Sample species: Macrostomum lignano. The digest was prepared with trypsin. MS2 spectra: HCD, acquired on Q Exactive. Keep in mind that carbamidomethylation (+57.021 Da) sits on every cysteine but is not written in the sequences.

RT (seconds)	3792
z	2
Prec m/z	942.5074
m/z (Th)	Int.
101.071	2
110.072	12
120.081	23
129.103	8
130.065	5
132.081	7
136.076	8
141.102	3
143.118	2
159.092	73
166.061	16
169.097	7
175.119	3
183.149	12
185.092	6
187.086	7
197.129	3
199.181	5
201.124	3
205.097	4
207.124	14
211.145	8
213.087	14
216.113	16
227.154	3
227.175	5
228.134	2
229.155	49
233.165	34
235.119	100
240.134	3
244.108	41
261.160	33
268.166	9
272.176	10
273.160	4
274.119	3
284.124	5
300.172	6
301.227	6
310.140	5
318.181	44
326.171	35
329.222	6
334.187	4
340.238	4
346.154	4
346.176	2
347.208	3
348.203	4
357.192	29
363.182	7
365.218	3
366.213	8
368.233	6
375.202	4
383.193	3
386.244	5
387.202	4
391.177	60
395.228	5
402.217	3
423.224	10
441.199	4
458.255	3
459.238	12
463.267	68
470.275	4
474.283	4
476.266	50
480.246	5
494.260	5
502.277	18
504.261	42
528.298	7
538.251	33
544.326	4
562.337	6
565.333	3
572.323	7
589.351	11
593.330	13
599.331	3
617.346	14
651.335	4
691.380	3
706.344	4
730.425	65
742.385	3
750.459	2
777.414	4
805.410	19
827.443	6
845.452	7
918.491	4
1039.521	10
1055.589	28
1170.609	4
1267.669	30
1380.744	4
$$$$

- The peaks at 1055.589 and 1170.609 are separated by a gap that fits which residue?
  The distance between the peaks is 115.020, which fits the residue mass of aspartate (D), 115.027.

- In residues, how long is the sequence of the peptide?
  17 residues.

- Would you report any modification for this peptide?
  Modifications to report: none.

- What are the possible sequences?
  IFGWLPDPIDPAVPHPI
Probability correct: 0.99

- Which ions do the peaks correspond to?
  110.072: immonium H, 120.081: immonium F, 141.102: int PA-CO, 159.092: immonium W, 169.097: int PA, 185.092: int PD-CO, 197.129: int VP, 205.097: int FG, 207.124: int PH-CO, 211.145: y2-H2O, 213.087: int PD, 216.113: int GW-CO, 229.155: y2, 233.165: a2, 235.119: int PH, 244.108: int GW, 261.160: b2, 268.166: int PAV, 284.124: int DPA, 300.172: b3-H2O, 310.140: int PDP, 318.181: b3, 326.171: int LPD, 334.187: int VPH, 348.203: y3-H2O, 357.192: int GWL, 365.218: int PAVP, 366.213: y3, 383.193: int DPAV, 391.177: int FGW, 423.224: int LPDP, 441.199: int DPID, 463.267: y4, 476.266: a4, 494.260: int PIDPA, 502.277: int PAVPH, 504.261: b4, 528.298: y10²⁺, 538.251: int PDPID, 562.337: y5, 589.351: a5, 593.330: int PIDPAV, 599.331: b5-H2O, 617.346: b5, 730.425: y7, 827.443: y8-H2O, 845.452: y8, 1055.589: y10, 1170.609: y11, 1267.669: y12, 1380.744: y13

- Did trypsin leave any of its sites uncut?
  Zero.